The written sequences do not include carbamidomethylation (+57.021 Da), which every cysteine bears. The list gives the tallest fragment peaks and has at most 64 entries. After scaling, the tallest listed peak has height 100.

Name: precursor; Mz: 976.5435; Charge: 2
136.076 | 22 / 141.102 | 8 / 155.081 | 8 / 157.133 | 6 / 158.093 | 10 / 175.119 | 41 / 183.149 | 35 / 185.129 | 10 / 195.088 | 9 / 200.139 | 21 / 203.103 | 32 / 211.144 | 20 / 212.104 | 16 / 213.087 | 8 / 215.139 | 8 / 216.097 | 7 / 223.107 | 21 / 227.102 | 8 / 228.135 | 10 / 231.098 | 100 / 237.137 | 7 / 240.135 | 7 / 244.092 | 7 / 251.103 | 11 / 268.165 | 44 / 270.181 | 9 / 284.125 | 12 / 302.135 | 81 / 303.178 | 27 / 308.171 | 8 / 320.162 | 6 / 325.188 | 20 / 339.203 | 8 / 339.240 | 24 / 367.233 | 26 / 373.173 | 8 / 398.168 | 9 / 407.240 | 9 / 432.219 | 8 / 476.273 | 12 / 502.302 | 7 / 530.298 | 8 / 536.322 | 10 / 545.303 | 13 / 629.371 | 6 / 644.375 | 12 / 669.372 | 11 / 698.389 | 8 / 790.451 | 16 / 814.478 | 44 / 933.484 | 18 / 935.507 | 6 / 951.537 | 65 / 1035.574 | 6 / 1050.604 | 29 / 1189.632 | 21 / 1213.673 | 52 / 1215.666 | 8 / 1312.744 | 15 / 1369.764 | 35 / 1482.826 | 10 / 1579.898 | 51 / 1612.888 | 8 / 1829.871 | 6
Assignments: imm Y at 136.076; y1-NH3 at 158.093; y1 at 175.119; internal PL-CO at 183.149; internal HG at 195.088; a2 at 203.103; internal PL at 211.144; b2-H2O at 213.087; b2 at 231.098; internal VH at 237.137; internal AAP at 240.135; internal PLG at 268.165; internal LGV at 270.181; b3-H2O at 284.125; b3 at 302.135; y3 at 303.178; internal HGL at 308.171; internal GVY at 320.162; internal APLG at 339.203; internal PLGV at 367.233; b4 at 373.173; internal VHGL at 407.240; y4 at 432.219; y9++ at 476.273; internal PLGVY at 530.298; y5 at 545.303; y6 at 644.375; y15++ at 790.451; y8 at 814.478; y9 at 951.537; y10 at 1050.604; y11 at 1213.673; y12 at 1312.744; y13 at 1369.764; y15 at 1579.898
Sequence: TEAAPLGVYVHGLVLEGAR
Certainty: near certain, 99%
Molecular formula: C88H142N24O26
Calculated monoisotopic mass: 1951.0527 Da
Precursor error: +10.1 ppm
Matched intensity: 74%
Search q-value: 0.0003
Observed mass: 1951.072 Da
Cleavage: one end was not made by the enzyme
Order taken from the database: T1-E2, P5-L6, G12-L13, G17-A18

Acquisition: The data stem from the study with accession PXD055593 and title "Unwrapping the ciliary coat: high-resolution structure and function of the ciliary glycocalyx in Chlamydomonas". The sample was prepared from Chlamydomonas reinhardtii. The sample: strain: M32; genotype: wild type; material: isolated cilia. The protease here was trypsin. Fragmentation: HCD; instrument: Q Exactive HF.